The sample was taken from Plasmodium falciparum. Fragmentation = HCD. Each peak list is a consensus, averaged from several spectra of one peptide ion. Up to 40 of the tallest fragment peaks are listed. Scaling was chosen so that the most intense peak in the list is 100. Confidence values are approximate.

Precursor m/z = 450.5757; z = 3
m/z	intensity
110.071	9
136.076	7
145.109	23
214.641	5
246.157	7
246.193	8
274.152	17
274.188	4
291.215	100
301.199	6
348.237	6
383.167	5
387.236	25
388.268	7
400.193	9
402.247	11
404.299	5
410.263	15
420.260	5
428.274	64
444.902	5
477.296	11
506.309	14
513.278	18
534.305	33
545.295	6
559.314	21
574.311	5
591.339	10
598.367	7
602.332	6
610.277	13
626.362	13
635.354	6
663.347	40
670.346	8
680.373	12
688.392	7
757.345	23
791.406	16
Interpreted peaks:
291.215	y1
428.274	y2
214.641	y2²⁺
559.314	y3
274.152	b1
387.236	b2
534.305	b3
663.347	b4
791.406	b5
274.188	y1-NH3
410.263	y2-H2O
670.346	y4-NH3
246.157	a1
506.309	a3
635.354	a4
444.902	parent-NH3³⁺
110.071	imm H
145.109	whole tag
Leading candidate: [+144.1021]-EIFEQMHK[+144.1021] (confidence 0.99)
Modified residues: an iTRAQ 4-plex tag on the N-terminus and an iTRAQ 4-plex tag on K8 | Monoisotopic mass: 1348.7053 Da | Order not shown by the fragments: none